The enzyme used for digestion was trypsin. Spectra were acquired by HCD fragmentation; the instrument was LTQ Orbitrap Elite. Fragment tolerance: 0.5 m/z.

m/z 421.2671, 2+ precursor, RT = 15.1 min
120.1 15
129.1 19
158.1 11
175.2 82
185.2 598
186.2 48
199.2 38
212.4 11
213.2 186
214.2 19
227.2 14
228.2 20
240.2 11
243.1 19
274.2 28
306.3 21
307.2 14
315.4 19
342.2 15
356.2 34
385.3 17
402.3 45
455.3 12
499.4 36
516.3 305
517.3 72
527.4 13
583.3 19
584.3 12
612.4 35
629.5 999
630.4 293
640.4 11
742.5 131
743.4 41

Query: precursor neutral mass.
840.520 Da, the result of (m/z minus 1.00728) times 2.

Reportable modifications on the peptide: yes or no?
No reportable modification.

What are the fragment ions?
  629.5 y5+
  185.2 a2+
  516.3 y4+
  630.4 y5+ isotope
  213.2 b2+
  742.5 y6+
  175.2 y1+
  517.3 y4+ isotope
  402.3 y3+
  743.4 y6+ isotope
  499.4 y4-NH3+
  612.4 y5-NH3+
  274.2 y2+

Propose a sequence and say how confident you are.
1. VIINQVR (99%)

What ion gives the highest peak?
That peak, m/z 629.5, is y5+: the last 5 residues (INQVR), charge 1+.

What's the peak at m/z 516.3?
At m/z 516.3 the ion is y4+, which denotes the last 4 residues (NQVR), charge 1+.

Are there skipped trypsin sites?
The peptide contains none.

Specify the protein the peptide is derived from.
S-adenosylmethionine decarboxylase proenzyme (speH, B8HZV1, Ruminiclostridium cellulolyticum), residues 120 to 126.